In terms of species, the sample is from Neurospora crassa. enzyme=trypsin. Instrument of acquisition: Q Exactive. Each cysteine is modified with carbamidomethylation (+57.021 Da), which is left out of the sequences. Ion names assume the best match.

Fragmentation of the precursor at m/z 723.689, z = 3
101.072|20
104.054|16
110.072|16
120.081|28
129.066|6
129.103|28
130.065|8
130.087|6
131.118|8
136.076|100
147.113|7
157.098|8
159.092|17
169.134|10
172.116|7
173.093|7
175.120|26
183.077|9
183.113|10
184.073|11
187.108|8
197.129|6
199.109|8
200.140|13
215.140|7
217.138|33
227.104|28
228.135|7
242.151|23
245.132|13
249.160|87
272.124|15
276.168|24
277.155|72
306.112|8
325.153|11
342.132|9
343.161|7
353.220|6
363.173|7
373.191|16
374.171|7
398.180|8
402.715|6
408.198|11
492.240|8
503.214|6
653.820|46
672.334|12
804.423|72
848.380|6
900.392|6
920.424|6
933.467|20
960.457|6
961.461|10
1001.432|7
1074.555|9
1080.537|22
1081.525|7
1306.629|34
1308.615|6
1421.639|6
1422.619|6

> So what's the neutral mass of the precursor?
The value is 2168.045 Da, the product of (m/z − 1.00728) and 3.

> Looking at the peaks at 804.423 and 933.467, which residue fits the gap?
gap=129.044; residue=glutamate (E); residue mass=129.043

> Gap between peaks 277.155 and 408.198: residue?
The difference is 131.043, which corresponds to methionine (M), residue mass 131.040.

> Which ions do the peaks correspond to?
101.072 immonium Q | 104.054 immonium M | 120.081 immonium F | 136.076 immonium Y | 175.120 y1 | 199.109 internal PE-CO | 200.140 internal QV-CO | 217.138 internal LM-CO | 227.104 internal PE | 228.135 internal QV | 242.151 internal LQ | 245.132 internal LM | 249.160 a2 | 276.168 y2 | 277.155 b2 | 342.132 internal DPE | 343.161 internal QVD | 373.191 internal MLQ | 374.171 internal PEF | 402.715 y7(2+) | 408.198 b3 | 492.240 y4 | 503.214 internal PEFE | 653.820 y11(2+) | 804.423 y7 | 933.467 y8 | 1080.537 y9 | 1306.629 y11

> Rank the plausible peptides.
* YLMLQVDPEFEPSKSETR: secure, 99%